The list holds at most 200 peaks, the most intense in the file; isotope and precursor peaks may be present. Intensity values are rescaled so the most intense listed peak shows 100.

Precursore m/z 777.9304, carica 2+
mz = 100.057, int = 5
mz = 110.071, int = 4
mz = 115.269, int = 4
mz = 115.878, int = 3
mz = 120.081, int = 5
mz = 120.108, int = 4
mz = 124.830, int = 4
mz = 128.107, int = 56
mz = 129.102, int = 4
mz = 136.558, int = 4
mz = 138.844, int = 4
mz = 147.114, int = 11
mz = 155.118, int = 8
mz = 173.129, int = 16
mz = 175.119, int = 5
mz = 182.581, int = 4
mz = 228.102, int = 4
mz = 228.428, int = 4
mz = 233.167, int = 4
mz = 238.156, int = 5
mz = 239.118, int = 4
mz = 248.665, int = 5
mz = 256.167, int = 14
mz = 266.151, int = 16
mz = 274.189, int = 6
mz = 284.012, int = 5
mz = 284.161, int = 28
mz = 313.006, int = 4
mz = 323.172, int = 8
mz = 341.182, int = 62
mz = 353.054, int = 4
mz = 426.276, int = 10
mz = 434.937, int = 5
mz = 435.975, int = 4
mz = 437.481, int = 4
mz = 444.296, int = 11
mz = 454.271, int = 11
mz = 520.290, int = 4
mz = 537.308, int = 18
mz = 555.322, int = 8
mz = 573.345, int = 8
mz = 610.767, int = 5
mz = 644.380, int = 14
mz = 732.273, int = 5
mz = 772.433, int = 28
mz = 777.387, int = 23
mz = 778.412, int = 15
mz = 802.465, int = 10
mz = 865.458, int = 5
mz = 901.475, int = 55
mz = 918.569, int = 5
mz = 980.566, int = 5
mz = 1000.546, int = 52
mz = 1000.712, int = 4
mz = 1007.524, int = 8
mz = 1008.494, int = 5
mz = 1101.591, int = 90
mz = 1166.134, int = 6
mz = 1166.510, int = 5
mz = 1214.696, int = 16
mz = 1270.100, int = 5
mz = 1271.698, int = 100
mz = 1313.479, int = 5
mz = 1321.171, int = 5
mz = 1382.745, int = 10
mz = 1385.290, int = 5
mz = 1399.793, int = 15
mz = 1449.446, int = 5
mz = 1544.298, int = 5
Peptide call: [+42.0106]-IQGLTVEQAEAVVR
Posterior probability: 99%
PTMs: acetylation on the N-terminus
Calculated mass: 1553.8413 Da
Mass error: +3.2 ppm
Matched intensity: 68%
Protein match: Cytoplasmic dynein 1 heavy chain 1 (DYNC1H1, Q14204)
Location: 3924-3937
Species: Homo sapiens
Residues whose order the peaks leave open: I1-Q2, A11-V12
Ions assigned: 128.107 a(1), 175.119 y(1), 256.167 a(2), 266.151 b(2)-H2O, 274.189 y(2), 284.161 b(2), 323.172 b(3)-H2O, 341.182 b(3), 444.296 y(4), 454.271 b(4), 537.308 b(5)-H2O, 555.322 b(5), 573.345 y(5), 644.380 y(6), 772.433 y(7), 901.475 y(8), 1000.546 y(9), 1101.591 y(10), 1214.696 y(11), 1271.698 y(12), 1382.745 y(13)-NH3

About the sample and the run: Sampled organism(s): Homo sapiens. Digestion of the proteins employed trypsin. The experiment used HCD for fragmentation.